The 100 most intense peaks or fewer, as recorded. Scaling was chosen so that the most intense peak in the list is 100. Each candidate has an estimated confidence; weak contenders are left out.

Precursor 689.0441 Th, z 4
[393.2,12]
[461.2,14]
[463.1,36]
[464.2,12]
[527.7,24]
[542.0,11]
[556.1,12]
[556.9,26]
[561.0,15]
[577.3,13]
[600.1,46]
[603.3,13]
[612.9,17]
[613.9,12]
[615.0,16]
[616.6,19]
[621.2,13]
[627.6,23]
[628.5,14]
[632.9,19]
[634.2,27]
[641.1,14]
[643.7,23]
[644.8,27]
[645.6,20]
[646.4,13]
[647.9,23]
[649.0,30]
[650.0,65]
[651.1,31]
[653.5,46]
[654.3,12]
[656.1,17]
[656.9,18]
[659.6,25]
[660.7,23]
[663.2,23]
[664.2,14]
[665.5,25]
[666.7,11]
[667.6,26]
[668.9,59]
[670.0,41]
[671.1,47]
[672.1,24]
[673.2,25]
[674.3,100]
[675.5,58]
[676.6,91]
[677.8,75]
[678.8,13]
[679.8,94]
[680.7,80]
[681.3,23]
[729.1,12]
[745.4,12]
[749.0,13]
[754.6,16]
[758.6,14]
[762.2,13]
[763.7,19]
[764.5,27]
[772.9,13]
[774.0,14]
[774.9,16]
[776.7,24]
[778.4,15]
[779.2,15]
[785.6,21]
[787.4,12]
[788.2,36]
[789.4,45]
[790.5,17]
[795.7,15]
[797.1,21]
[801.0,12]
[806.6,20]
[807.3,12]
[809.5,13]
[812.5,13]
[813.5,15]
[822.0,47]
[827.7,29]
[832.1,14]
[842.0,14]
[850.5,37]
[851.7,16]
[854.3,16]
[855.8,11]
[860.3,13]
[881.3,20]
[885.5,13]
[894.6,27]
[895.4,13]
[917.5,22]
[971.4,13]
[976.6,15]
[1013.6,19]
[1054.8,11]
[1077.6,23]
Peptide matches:
1) SGQSSRGEQHGS[Formyl]SSGSSSSYGQHGSGSR (prob. 50%)
2) SGQSSRGEQHGSS[Formyl]SGSSSSYGQHGSGSR (prob. 15%)
3) SGQSSRGEQHGSSS[Formyl]GSSSSYGQHGSGSR (prob. 10%)
Same sequence; the site is what is uncertain.
Precursor neutral mass: 2752.147 Da
Explained peaks, assuming the first:
y5: 463.1
y6: 600.1
y17++: 822.0
y18++: 850.5
b6: 603.3
b8: 789.4
b16++: 772.9
b21++: 1013.6
b22++: 1077.6
y5 isotope: 464.2
b8 isotope: 790.5

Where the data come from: The origin of the sample is Homo sapiens. Conditions of this sample: strain: JVM-3; material: cells; treatment: Siglec-7-Fc bait; extract: streptavidin pull-down of proximity-biotinylated proteins. The proteins had been digested by trypsin. Fragment spectra were generated by CID and measured on LTQ Orbitrap Elite. Fragment masses are of low resolution, good to about 0.5 m/z.